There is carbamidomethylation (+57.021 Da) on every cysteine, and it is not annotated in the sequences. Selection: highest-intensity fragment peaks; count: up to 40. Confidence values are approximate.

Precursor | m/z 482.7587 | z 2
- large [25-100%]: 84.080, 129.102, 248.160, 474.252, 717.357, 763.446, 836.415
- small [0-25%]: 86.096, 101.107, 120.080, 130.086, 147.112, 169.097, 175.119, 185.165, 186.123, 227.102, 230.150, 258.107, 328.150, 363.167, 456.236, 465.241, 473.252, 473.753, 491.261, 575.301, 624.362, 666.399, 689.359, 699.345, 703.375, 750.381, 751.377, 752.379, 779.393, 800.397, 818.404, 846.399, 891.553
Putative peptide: KGGFTPETK
Probability: 0.99
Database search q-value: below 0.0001
Protein match: Transmembrane protein (TGME49_226580, S8G616)
Location: 242-250
Species: Toxoplasma gondii
Residues whose order the peaks leave open: G3-F4, P6-E7
Fragment assignments: {"imm. K-NH3": 84.08, "y1-H2O": 129.10, "y8": 836.42, "y4": 474.25, "y2": 248.16, "b7": 717.36, "y1": 147.11, "b8": 818.40, "y7": 779.39, "b5": 491.26, "parent-H2O++": 473.75, "y1-NH3": 130.09, "y5": 575.30, "int TPE": 328.15, "b5-H2O": 473.25, "a1": 101.11, "int PE": 227.10, "y2-H2O": 230.15, "b7-H2O": 699.35, "b8-H2O": 800.40, "b2-NH3": 169.10, "a7": 689.36, "b2": 186.12, "imm. F": 120.08, "int GGFT": 363.17}

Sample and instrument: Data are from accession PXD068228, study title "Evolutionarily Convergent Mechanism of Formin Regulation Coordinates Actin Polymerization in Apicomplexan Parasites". The sample material stems from Toxoplasma gondii ME49. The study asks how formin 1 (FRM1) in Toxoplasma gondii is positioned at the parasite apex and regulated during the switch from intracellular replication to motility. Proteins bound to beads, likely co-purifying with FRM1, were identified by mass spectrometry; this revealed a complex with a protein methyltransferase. Sample conditions: strain: ME49; extract: in-gel tryptic digest. The proteins underwent trypsin digestion. Instrument | Orbitrap Eclipse.